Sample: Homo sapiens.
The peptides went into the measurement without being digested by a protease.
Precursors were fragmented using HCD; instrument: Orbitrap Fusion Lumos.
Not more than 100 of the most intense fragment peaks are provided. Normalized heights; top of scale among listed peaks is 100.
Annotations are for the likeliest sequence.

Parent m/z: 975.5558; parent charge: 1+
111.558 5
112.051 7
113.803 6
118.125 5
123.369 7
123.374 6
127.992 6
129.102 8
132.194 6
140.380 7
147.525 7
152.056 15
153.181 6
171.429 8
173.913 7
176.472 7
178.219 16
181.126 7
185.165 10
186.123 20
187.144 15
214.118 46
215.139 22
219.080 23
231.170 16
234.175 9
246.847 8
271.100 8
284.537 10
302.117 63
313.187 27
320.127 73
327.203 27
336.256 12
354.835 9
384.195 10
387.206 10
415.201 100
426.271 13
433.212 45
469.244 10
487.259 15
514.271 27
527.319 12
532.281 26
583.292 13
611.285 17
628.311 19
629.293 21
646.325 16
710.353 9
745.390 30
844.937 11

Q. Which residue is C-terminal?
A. Valine (V)

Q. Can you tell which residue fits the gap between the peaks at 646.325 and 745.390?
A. Delta = 99.065; match: valine (V) (residue mass 99.068).

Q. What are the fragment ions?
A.
231.170 y2
219.080 b2
320.127 b3
433.212 b4
532.281 b5
646.325 b6
745.390 b7
426.271 y4-H2O
415.201 b4-H2O
514.271 b5-H2O
628.311 b6-H2O
629.293 b6-NH3
186.123 internal VN-CO
187.144 internal TL-CO
214.118 internal VN
215.139 internal TL
313.187 internal VNV
327.203 internal LVN

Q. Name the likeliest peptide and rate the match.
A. SMTLVNVLV, secure, 99%

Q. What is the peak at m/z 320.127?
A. m/z 320.127 corresponds to b3, i.e. the first 3 residues (SMT), charge 1+.

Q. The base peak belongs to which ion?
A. The signal at m/z 415.201 corresponds to b4-H2O, namely the first 4 residues (SMTL), charge 1+ after loss of water.

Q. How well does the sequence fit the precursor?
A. +1.5 ppm, based on a calculated m/z of 975.5543.